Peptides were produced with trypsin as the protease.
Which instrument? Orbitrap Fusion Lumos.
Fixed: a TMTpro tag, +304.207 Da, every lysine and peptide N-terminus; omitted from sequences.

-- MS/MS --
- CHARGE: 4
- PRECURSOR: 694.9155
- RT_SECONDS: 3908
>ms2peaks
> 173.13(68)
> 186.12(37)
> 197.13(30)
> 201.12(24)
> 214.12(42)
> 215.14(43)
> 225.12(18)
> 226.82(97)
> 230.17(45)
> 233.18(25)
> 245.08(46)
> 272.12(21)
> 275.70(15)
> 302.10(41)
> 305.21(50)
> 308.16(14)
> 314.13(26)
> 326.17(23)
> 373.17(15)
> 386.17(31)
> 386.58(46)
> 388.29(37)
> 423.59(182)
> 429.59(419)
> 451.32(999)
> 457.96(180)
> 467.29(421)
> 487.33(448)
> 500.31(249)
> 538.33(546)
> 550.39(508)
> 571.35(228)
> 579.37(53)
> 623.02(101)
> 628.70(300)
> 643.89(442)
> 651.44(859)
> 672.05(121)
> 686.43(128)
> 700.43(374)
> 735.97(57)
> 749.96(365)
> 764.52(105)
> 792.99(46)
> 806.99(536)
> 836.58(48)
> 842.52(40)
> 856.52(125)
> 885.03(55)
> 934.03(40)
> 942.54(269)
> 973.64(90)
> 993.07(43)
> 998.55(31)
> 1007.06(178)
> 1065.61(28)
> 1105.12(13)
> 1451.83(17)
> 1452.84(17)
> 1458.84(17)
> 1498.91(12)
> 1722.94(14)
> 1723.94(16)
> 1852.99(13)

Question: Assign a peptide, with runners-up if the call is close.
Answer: VKHPSEIVNVGDEITVK, almost certain

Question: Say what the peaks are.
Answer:
173.13  int. TV-CO
186.12  int. VN-CO
197.13  int. IT-H2O
201.12  int. TV
214.12  int. VN
215.14  int. IT
245.08  int. DE
272.12  int. VGD
275.70  y2++
302.10  int. GDE
305.21  intact tag
314.13  int. PSE
386.17  int. NVGD
386.58  b5+++
429.59  b6+++
451.32  y1
467.29  b7+++
487.33  b3++
500.31  b8+++
538.33  b9+++
550.39  y2
571.35  b10+++
579.37  b5++
628.70  b12+++
643.89  b6++
651.44  y3
700.43  b7++
749.96  b8++
764.52  y4
806.99  b9++
836.58  b2
856.52  b10++
885.03  b11++
934.03  b12-NH3++
942.54  b12++
973.64  b3
998.55  b13-NH3++
1007.06  b13++
1065.61  y7
1105.12  b15-H2O++

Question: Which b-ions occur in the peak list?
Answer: b2, b3, b5, b6, b7, b8, b9, b10, b11, b12 and b13.